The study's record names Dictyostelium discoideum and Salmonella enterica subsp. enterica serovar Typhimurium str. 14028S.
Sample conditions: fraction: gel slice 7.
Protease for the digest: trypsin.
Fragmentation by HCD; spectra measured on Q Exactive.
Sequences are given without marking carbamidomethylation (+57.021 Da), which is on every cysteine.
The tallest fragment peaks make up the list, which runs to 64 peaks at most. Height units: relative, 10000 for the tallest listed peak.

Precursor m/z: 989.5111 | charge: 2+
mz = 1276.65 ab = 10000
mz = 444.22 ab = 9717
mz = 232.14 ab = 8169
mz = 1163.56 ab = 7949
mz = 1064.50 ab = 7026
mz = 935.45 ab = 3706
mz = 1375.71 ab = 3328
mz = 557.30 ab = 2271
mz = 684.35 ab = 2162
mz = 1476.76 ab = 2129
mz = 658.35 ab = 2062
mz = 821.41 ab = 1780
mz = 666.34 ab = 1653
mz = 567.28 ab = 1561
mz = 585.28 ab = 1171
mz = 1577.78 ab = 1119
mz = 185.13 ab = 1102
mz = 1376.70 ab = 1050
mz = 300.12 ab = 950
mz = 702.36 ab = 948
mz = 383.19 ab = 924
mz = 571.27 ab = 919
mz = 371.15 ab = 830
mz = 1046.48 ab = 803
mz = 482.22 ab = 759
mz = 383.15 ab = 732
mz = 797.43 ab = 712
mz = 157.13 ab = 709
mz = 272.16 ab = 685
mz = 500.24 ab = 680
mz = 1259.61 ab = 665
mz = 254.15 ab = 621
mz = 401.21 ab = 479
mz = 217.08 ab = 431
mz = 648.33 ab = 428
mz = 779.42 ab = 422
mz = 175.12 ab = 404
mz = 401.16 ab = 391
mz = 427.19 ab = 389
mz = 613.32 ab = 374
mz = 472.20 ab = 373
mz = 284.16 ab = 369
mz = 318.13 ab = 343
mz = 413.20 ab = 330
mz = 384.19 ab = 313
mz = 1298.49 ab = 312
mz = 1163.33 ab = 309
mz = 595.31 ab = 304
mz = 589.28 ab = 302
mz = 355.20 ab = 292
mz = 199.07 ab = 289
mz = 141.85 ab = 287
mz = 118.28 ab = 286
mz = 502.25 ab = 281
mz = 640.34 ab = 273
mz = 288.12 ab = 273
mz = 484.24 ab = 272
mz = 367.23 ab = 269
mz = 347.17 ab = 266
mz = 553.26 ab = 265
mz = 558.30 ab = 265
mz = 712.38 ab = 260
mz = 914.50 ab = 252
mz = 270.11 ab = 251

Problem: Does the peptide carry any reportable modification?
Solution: No, there is none to report.

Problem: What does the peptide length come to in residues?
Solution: It contains 18 residues.

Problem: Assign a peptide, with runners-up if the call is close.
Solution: LASETTVLVENYTLPDGR (prob. 99%)

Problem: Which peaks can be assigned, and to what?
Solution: a2 = 157.13; y1 = 175.12; b2 = 185.13; int(SE-H2O) = 199.07; int(SE) = 217.08; y2 = 232.14; b3-H2O = 254.15; int(PDG) = 270.11; b3 = 272.16; int(ASE) = 288.12; int(SET-H2O) = 300.12; int(SET) = 318.13; y3 = 347.17; b4-H2O = 383.19; b4 = 401.21; y4-NH3 = 427.19; y4 = 444.22; b5-H2O = 484.24; b5 = 502.25; y5 = 557.30; b6-H2O = 585.28; y6-H2O = 640.34; y6 = 658.35; b7-H2O = 684.35; b7 = 702.36; b8-H2O = 797.43; y7 = 821.41; y8 = 935.45; y9-H2O = 1046.48; y9 = 1064.50; y10 = 1163.56; y11-NH3 = 1259.61; y11 = 1276.65; y12 = 1375.71; y13 = 1476.76

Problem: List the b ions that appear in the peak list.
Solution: b2, b3, b4, b5 and b7.

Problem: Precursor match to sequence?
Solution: A theoretical m/z of 989.5100 puts the error at +1.1 ppm.

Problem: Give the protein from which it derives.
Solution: Actin-related protein 2 (arpB, O96621, Dictyostelium discoideum), residues 231 to 248.